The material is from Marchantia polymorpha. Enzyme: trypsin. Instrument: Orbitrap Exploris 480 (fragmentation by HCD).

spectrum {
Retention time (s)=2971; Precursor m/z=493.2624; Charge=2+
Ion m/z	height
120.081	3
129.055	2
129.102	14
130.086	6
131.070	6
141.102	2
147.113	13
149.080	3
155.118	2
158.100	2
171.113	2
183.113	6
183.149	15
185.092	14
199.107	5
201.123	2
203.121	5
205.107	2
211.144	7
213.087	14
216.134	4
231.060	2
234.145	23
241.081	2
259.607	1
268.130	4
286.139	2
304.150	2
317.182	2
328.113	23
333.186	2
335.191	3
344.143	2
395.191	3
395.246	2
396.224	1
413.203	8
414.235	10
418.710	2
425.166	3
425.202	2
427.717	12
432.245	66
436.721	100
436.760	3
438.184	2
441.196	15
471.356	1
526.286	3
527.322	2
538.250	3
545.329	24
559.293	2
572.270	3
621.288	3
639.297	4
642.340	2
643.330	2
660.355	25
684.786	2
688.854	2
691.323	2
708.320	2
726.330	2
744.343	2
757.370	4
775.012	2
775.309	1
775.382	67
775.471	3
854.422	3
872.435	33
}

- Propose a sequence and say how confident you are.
  #1 LPDDLPTSK [99%]

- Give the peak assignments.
  y8(2+) = 436.721 | y7 = 775.382 | y4 = 432.245 | y8 = 872.435 | y6 = 660.355 | y5 = 545.329 | internal PDD = 328.113 | y2 = 234.145 | b4 = 441.196 | a2 = 183.149 | internal PD = 213.087 | y1-H2O = 129.102 | internal PD-CO = 185.092 | y1 = 147.113 | y8-H2O(2+) = 427.717 | y4-H2O = 414.235 | a4 = 413.203 | b2 = 211.144 | y1-NH3 = 130.086 | internal PT = 199.107 | y2-H2O = 216.134 | internal PDDLPT = 639.297 | y7-H2O = 757.370 | internal PTS-H2O = 268.130 | y3 = 335.191 | y8-H2O = 854.422 | internal PDDLP = 538.250 | internal PTS = 286.139 | y3-H2O = 317.182 | y6-H2O = 642.340 | y5-H2O = 527.322 | internal PT-CO = 171.113 | internal DDL = 344.143 | y6-NH3 = 643.330 | internal DD = 231.060